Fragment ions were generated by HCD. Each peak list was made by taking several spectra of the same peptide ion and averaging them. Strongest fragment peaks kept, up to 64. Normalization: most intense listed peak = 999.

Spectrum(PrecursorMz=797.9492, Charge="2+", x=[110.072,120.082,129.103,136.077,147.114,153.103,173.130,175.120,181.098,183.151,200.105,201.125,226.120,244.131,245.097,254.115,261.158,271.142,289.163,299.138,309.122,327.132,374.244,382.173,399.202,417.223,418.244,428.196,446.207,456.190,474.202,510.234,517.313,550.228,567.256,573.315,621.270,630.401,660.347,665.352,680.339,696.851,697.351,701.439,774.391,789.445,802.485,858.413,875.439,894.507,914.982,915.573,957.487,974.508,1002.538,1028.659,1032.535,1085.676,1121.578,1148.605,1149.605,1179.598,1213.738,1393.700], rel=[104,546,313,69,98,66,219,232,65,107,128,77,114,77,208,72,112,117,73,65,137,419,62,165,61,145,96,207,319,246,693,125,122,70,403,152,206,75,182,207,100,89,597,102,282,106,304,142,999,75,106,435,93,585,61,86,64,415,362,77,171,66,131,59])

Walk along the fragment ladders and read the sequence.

Since the precursor at m/z 797.9492 has charge 2+, its neutral mass is 1593.884 Da.

y ladder as read from the C-terminus, with water plus a proton (19.018) as the base:
y1 175.120: +156.102 = R
y3 418.244: +243.124 = possibly D + K, or R + S
y4 517.313: +99.069 = V
y5 630.401: +113.088 = L/I
y6 701.439: +71.038 = A
y7 802.485: +101.046 = T
y8 915.573: +113.088 = L/I
y9 1028.659: +113.086 = L/I
y10 1085.676: +57.017 = G
y11 1213.738: +128.062 = Q
Remaining mass between the last y ion and MH+: 381.15 = a stretch of undetermined residues

The b series is read from the N-terminus and starts from a proton (1.007):
b? 254.115: +253.108 = a stretch of undetermined residues
b? 382.173: +128.058 = Q
b? 510.234: +128.061 = Q
b? 567.256: +57.022 = G
b? 680.339: +113.083 = L/I

So far the sequence reads <gap 253.108>QQGLLTALV<gap 243.124>R, with masses in place of the unread parts. L stands for leucine or isoleucine, which have the same mass.

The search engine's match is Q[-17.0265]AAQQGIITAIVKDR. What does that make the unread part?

Q[-17.0265]AA accounts for the 253.108 gap (calc. 253.106).
KD accounts for the 243.124 gap (calc. 243.122).
Peptide mass: 1593.884 Da (calculated).

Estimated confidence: 99%
Identified fragments: y1 (175.120); a3 (226.120); b3 (254.115); internal AAQ (271.142); b4 (382.173); internal AAQQ (399.202); y3 (418.244); b5 (510.234); y4 (517.313); b6-NH3 (550.228); b6 (567.256); y5 (630.401); b7 (680.339); y6 (701.439); prec-NH3 2+ (789.445); y7 (802.485); y8 (915.573); y9 (1028.659); y10 (1085.676); y11 (1213.738)